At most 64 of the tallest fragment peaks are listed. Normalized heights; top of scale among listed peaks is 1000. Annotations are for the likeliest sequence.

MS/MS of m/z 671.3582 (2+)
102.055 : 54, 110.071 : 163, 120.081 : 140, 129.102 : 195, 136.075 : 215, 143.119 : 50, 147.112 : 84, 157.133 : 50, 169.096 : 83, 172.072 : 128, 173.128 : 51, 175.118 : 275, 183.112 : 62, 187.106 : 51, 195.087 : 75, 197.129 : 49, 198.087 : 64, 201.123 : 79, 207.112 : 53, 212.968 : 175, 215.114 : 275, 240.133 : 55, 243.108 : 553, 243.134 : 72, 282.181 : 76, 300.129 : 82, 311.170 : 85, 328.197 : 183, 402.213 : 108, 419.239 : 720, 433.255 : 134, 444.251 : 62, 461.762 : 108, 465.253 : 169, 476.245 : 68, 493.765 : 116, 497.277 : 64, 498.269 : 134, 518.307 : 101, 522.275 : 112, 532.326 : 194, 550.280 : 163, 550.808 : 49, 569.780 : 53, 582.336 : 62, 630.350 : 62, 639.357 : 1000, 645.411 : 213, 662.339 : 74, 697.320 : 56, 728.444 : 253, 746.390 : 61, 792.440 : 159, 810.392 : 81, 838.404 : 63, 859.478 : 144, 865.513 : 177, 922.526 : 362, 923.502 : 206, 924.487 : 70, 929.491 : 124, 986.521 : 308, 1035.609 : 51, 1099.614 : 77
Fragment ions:
175.118: y1
419.239: y3
532.326: y4
645.411: y5
792.440: y6
929.491: y7
465.253: y7++
986.521: y8
493.765: y8++
1099.614: y9
172.072: b3
243.108: b4
550.280: b7
810.392: b9
402.213: y3-NH3
728.444: y6-CH4SO
433.255: y7-CH4SO++
922.526: y8-CH4SO
461.762: y8-CH4SO++
1035.609: y9-CH4SO
746.390: b9-CH4SO
859.478: b10-CH4SO
215.114: a4
522.275: a7
639.357: parent-CH4SO++
110.071: H immonium
120.081: F immonium
Best candidate: GGGAIGHM(ox)LLPFR
How sure: near certain, 99%
Modified residues: oxidation on M8 | Formula: C60H96N18O15S | Explained intensity: 66% | Bond coverage: 9 of 12 | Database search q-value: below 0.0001 | Organism: Bos taurus | Residues the ladder does not order: P11-F12

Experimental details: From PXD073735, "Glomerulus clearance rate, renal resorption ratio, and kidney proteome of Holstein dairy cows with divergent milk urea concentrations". The material is from Bos taurus. Experimental condition: strain: German Holstein; material: kidney cortex and medulla; medium: total mixed ration, 15% crude protein. The proteins had been digested by trypsin. Data were collected on Q Exactive HF.